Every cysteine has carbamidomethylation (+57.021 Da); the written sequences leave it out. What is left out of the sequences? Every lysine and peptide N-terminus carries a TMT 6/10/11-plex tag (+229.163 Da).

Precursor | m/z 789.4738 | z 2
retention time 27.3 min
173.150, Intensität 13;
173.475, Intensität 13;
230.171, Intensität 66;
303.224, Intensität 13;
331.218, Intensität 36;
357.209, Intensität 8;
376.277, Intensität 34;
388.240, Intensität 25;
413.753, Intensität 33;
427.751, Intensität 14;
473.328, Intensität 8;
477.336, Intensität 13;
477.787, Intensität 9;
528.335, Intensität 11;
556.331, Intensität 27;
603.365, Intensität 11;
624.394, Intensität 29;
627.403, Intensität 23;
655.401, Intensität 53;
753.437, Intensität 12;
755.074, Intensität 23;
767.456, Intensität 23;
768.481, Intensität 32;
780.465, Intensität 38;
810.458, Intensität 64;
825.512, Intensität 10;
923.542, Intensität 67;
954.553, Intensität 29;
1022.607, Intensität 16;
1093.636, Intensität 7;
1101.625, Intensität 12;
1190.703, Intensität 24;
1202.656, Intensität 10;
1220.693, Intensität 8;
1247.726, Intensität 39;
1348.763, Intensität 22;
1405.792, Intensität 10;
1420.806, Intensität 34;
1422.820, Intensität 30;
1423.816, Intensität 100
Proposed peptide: TGPAVLGEFTK (prob. 99%)
Molecular formula: C67[13C]8H122N14[15N]2O20; Mass error: +6.3 ppm; Intensity explained: 65%; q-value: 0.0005; Source protein: Glyoxal or galactose oxidase (CHLRE_16g657250v5, A0A2K3CTA9); Neutral mass: 1576.933 Da; Stretches of unproven order: none
Fragment matches: 923.542 = y6 | 230.171 = cleaved tag | 810.458 = y5 | 655.401 = b5 | 1247.726 = y10 | 780.465 = precursor-18^2 | 331.218 = b1 | 376.277 = y1 | 768.481 = b6 | 954.553 = b8 | 624.394 = y3 | 556.331 = b4 | 388.240 = b2 | 1190.703 = y9 | 627.403 = a5 | 1022.607 = y7 | 303.224 = a1 | 753.437 = y4 | 1101.625 = b9 | 528.335 = a4 | 1202.656 = b10 | 825.512 = b7 | 1093.636 = y8

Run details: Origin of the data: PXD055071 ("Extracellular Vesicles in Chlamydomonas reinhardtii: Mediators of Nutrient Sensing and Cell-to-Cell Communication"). The biological material was derived from Chlamydomonas reinhardtii. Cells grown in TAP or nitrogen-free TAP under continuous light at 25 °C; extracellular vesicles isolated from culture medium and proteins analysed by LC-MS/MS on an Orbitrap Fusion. Experimental condition: material: extracellular vesicles from culture medium. Protein digestion was performed with trypsin. Which instrument and fragmentation? Orbitrap Fusion and HCD.